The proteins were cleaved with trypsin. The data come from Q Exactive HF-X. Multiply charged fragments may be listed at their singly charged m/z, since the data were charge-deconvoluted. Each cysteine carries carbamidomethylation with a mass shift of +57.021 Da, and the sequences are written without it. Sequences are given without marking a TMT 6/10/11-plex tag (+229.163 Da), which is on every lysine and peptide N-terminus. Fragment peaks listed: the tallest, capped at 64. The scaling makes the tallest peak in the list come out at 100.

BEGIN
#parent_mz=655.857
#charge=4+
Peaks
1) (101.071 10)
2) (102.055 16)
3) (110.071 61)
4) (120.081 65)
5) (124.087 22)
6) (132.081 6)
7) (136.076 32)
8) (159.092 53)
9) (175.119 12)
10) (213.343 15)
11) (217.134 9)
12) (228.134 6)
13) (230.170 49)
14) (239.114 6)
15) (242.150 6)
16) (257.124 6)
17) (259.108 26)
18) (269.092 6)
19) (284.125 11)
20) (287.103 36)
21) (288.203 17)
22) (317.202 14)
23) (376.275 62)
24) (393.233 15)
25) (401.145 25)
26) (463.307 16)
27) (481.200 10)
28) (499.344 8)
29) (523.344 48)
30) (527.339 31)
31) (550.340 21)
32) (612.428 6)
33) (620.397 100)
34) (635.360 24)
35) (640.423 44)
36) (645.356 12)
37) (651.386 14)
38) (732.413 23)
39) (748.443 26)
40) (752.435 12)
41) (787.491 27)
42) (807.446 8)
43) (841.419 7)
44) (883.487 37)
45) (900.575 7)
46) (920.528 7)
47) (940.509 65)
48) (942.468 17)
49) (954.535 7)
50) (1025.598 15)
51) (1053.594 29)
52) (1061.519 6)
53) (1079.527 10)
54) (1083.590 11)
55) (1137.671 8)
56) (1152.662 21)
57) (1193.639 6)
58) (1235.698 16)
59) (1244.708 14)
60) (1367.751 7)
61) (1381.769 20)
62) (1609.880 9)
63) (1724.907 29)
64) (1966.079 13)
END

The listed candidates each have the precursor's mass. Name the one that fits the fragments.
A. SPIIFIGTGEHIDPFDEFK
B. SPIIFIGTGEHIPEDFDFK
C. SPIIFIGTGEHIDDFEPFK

Answer: C
Matched b and y ions: 10 for A, 9 for B and 12 for C.

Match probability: 99%
Peak assignments: 376.275 -> y1; 523.344 -> y2; 620.397 -> y3; 317.202 -> b1; 527.339 -> b3; 640.423 -> b4; 787.491 -> b5; 900.575 -> b6; 1244.708 -> b10; 1381.769 -> b11; 1609.880 -> b13; 1724.907 -> b14; 732.413 -> y4-NH3; 499.344 -> a3; 612.428 -> a4; 102.055 -> imm. E; 110.071 -> imm. H; 120.081 -> imm. F; 230.170 -> tag ion